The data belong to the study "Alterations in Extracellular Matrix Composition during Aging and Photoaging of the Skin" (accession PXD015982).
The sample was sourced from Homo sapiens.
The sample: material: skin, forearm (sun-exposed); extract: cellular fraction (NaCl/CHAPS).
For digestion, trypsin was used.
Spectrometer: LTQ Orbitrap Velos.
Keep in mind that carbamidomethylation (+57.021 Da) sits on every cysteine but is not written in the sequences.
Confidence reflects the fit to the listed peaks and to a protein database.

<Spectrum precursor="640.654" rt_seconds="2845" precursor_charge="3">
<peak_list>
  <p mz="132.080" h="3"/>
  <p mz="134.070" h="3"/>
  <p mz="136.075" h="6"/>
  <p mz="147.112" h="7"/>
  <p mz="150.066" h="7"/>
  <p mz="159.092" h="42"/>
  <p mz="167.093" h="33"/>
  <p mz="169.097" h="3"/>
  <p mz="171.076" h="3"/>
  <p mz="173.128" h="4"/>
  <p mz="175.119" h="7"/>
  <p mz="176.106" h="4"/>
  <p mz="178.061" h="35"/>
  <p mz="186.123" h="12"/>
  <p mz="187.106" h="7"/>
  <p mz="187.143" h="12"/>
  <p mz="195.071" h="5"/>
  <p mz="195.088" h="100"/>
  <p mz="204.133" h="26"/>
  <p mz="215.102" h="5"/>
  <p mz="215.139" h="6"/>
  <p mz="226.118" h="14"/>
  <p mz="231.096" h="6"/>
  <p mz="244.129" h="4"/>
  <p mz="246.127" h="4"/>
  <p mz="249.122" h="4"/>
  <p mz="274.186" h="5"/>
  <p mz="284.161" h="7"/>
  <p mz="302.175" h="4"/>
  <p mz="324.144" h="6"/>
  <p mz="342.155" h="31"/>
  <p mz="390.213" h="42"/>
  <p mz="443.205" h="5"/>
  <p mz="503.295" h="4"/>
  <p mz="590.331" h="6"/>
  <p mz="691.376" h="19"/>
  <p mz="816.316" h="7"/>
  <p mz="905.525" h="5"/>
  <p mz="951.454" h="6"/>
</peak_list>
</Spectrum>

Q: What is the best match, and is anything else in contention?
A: GHFTEEDKATITSLWGK
Match confidence: almost certain
Next best: none close

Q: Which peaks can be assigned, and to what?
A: b2 195.088 | y3 390.213 | immonium W 159.092 | a2 167.093 | b3 342.155 | y2 204.133 | y6 691.376 | TI-CO internal 187.143 | y2-H2O 186.123 | y1 147.112 | b7 816.316 | y2-NH3 187.106 | TE internal 231.096 | b3-H2O 324.144 | y5 590.331 | TI internal 215.139 | b4 443.205 | FT internal 249.122 | y4 503.295 | DK internal 244.129

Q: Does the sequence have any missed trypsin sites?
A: The count is 1, after K8.

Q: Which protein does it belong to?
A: Hemoglobin subunit gamma-2 (HBG2, P69892), residues 2 to 18 (shared; other genes: 1).

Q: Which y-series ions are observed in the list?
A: y1, y2, y3, y4, y5 and y6.

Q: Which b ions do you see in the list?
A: b2, b3, b4 and b7.